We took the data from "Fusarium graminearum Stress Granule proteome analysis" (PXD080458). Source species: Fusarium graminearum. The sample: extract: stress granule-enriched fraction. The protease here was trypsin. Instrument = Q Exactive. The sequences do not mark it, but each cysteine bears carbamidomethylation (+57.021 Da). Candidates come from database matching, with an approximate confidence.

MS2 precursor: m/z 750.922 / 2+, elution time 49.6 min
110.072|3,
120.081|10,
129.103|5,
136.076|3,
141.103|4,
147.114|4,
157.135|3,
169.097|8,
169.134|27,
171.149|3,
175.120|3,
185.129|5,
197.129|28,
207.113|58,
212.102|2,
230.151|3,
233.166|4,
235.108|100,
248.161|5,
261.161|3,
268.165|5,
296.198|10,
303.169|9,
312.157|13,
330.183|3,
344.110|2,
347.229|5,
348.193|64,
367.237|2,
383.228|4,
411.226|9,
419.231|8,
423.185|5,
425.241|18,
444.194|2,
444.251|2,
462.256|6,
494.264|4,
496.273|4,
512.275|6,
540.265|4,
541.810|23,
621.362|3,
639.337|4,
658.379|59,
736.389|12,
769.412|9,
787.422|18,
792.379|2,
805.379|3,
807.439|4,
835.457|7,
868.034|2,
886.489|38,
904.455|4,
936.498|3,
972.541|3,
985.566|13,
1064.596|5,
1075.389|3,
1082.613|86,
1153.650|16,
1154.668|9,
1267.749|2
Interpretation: SFIAPVVEPVDVTK
Assignment confidence: almost certain
Competing matches: none
Mods: none
Monoisotopic mass: 1499.8235 Da
Share of listed intensity explained: 87%
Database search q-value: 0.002
Protein: Ketoreductase domain-containing protein (FUG_LOCUS289683, A0A2H3FUH8)
Protein positions: 281-294
Specificity: one end was not made by the enzyme
Residues whose order the peaks leave open: S1-F2, P9-V10
Fragment assignments: 120.081 immonium F, 129.103 y1-H2O, 141.103 int AP-CO, 147.114 y1, 157.135 int IA-CO, 169.097 int AP, 169.134 int PV-CO, 185.129 int IA, 197.129 int PV, 207.113 a2, 230.151 y2-H2O, 233.166 int FI-CO, 235.108 b2, 248.161 y2, 261.161 int FI, 268.165 int APV, 296.198 int PVV, 312.157 int PVD, 330.183 b3-H2O, 347.229 y3, 348.193 b3, 367.237 int APVV, 411.226 int PVDV, 419.231 b4, 425.241 int PVVE, 444.251 y4-H2O, 462.256 y4, 512.275 int PVDVT, 541.810 y10++, 621.362 int PVVEPV, 658.379 y6, 769.412 y7-H2O, 787.422 y7, 886.489 y8, 985.566 y9, 1064.596 y10-H2O, 1082.613 y10, 1153.650 y11